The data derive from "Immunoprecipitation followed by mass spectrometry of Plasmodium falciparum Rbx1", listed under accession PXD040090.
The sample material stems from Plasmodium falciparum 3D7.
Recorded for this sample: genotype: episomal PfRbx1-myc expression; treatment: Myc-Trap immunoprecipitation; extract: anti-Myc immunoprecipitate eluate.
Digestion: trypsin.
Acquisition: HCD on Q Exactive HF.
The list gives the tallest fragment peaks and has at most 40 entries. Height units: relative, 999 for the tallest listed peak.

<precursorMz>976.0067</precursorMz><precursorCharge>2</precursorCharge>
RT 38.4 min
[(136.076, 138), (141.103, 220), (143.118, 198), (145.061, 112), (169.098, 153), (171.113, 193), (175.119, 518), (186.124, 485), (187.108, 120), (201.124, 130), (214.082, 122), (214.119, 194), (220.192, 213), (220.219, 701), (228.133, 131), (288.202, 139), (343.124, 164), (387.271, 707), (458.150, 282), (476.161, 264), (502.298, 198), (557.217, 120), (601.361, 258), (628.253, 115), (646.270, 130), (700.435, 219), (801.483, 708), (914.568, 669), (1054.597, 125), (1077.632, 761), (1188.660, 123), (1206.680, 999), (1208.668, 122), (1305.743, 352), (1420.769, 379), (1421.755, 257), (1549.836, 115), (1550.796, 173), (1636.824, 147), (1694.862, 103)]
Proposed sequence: VASGSEDVEYITVVDVLR (confident, 99%)
Theoretical neutral mass: 1949.9946 Da | Precursor error: +2.2 ppm | Intensity explained: 60% | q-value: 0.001 | Protein match: Protein DJ-1 (PF3D7_0627500, C6KTB1) | Location: 11-28 | Species: Plasmodium falciparum | Termini: one end was not made by the enzyme
Peak labels:
| m/z | ion |
|---|---|
| 136.076 | immonium Y |
| 143.118 | a2 |
| 145.061 | internal-SG |
| 171.113 | b2 |
| 175.119 | y1 |
| 201.124 | internal-TV |
| 288.202 | y2 |
| 387.271 | y3 |
| 502.298 | y4 |
| 628.253 | b7-18 |
| 646.270 | b7 |
| 700.435 | y6 |
| 801.483 | y7 |
| 914.568 | y8 |
| 1077.632 | y9 |
| 1188.660 | y10-18 |
| 1206.680 | y10 |
| 1305.743 | y11 |
| 1420.769 | y12 |